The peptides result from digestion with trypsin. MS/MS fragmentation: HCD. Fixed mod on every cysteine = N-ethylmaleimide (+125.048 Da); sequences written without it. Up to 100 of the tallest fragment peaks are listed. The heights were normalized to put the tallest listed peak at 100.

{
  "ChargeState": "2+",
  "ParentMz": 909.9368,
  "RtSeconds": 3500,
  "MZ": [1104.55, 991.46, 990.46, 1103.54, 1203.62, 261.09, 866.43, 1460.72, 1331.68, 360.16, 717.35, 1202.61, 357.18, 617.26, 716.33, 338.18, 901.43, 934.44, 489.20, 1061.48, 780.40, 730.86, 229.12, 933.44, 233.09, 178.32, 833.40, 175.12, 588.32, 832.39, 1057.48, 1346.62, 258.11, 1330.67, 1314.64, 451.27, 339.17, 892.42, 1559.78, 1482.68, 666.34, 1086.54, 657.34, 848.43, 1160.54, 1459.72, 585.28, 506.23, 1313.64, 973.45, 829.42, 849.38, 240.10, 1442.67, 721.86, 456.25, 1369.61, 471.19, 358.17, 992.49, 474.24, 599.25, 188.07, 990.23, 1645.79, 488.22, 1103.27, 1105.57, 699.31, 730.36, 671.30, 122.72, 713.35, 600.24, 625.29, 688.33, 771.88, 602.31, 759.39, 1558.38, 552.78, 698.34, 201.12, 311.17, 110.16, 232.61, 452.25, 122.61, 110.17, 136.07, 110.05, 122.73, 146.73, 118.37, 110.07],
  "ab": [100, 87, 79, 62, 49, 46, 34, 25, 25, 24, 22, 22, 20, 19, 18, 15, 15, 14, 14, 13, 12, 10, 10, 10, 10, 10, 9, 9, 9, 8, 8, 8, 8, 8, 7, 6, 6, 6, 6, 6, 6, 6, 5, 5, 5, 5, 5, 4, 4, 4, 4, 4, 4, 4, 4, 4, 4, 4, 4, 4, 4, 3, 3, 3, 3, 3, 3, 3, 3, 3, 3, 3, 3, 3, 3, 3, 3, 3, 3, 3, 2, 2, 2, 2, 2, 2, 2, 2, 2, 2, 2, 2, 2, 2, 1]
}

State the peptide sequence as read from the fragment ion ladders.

With a charge of 2+, the precursor at m/z 909.9368 amounts to 1817.859 Da as a neutral molecule.

y series read C-terminus first; origin at water plus a proton (19.018):
y1 175.12: +156.10 = R
y2 338.18: +163.06 = Y
y3 451.27: +113.09 = L/I
y4 588.32: +137.05 = H
y6 832.39: +244.07 = a mass that would fit D + E, or M(+15.99) + P
y7 933.44: +101.05 = T
y8 990.46: +57.02 = G
y9 1103.54: +113.08 = L/I
y10 1202.61: +99.07 = V
y11 1330.67: +128.06 = Q
y12 1459.72: +129.05 = E
From: last y ion; to: whole peptide (MH+); difference: 359.15 = residues not identified by this step

b ions in order from the N-terminus, measured from a proton (1.007):
b2 261.09: +260.08 = a mass that would fit E + M
b3 360.16: +99.07 = V
b4 489.20: +129.04 = E
b5 617.26: +128.06 = Q
b6 716.33: +99.07 = V
b7 829.42: +113.09 = L/I

Result: (260.08 Da)VEQVLGT(244.07 Da)HLYR, incomplete where a mass is shown. I and L are not distinguished.

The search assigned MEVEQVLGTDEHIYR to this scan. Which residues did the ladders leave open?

260.08: ME, 260.083 by calculation
244.07: DE, 244.070 by calculation
The peptide's calculated mass is 1817.862 Da.

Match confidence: 0.99
Fragment annotation: 991.46 y8 13C, 990.46 y8, 1103.54 y9, 261.09 b2, 360.16 b3, 1202.61 y10, 357.18 int(VEQ), 617.26 b5, 716.33 b6, 338.18 y2, 489.20 b4, 229.12 int(EV), 933.44 y7, 233.09 a2, 175.12 y1, 588.32 y4, 832.39 y6, 258.11 int(EQ), 1330.67 y11, 1314.64 y11-NH3 13C, 451.27 y3, 339.17 int(VEQ-H2O), 1459.72 y12, 1313.64 y11-NH3, 973.45 y8-NH3, 829.42 b7, 240.10 int(EQ-H2O), 1442.67 y12-NH3, 721.86 y12-NH3++, 456.25 int(VEQV), 471.19 b4-H2O, 599.25 b5-H2O, 730.36 y12++, 688.33 a6, 201.12 int(EV-CO), 136.07 Imm-Y, 110.07 Imm-H